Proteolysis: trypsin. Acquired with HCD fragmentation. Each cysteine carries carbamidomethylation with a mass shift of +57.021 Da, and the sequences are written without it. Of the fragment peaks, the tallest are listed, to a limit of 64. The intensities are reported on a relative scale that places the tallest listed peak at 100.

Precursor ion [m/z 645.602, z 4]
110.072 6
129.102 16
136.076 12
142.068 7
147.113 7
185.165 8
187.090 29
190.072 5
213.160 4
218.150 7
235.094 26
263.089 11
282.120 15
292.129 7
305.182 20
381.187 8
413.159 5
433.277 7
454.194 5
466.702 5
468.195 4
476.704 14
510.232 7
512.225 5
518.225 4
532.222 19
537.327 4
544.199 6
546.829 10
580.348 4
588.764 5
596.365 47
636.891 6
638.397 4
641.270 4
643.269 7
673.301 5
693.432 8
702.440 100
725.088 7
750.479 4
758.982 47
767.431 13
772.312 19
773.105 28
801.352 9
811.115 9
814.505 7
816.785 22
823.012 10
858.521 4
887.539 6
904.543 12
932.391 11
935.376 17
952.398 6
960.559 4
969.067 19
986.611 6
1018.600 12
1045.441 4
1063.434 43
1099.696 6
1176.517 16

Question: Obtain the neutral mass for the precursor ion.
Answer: 2578.379 Da, which is the difference m/z − 1.00728 multiplied by 4.

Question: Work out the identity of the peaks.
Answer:
| m/z | ion |
|---|---|
| 147.113 | y1 +K |
| 218.150 | y2 +A |
| 305.182 | y3 +S |
| 433.277 | y4 +K |
| 580.348 | y5 +F |
| 546.829 | y10++ |
| 596.365 | y11++ +V |
| 702.440 | y13++ +LV |
| 758.982 | y14++ +I |
| 823.012 | y15++ +Q |
| 904.543 | y16++ +Y |
| 969.067 | y17++ +E |
| 1018.600 | y18++ +V |
| 725.088 | y19+++ +H |
| 773.105 | y21+++ +SG |
| 816.785 | y22+++ +M |
| 263.089 | b2 +MM |
| 544.199 | b5 +SGH |
| 643.269 | b6 +V |
| 772.312 | b7 +E |
| 935.376 | b8 +Y |
| 468.195 | b8++ |
| 1063.434 | b9 +Q |
| 532.222 | b9++ |
| 1176.517 | b10 +I |
| 588.764 | b10++ |
| 129.102 | y1-H2O |
| 636.891 | y12-H2O++ |
| 693.432 | y13-H2O++ |
| 814.505 | y15-NH3++ |
| 960.559 | y17-NH3++ |
| 235.094 | a2 |
| 185.165 | LV-CO internal |
| 213.160 | LV internal |
| 282.120 | SGH internal |
| 292.129 | YQ internal |
| 381.187 | SGHV internal |
| 413.159 | MSGH internal |
| 110.072 | imm. H |
| 136.076 | imm. Y |

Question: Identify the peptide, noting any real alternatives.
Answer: MMSGHVEYQILVVTRLAAFKSAK [confident, 99%]

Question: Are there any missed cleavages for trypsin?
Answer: Total missed: 2 (after R15 and K20).

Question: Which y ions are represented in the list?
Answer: y1, y2, y3, y4, y5, y10, y11, y13, y14, y15, y16, y17, y18, y19, y21 and y22.

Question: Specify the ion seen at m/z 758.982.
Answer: m/z 758.982 corresponds to y14++, i.e. the last 14 residues (ILVVTRLAAFKSAK), charge 2+.

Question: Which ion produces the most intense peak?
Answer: mz=702.440; ion=y13++; description=the last 13 residues (LVVTRLAAFKSAK), charge 2+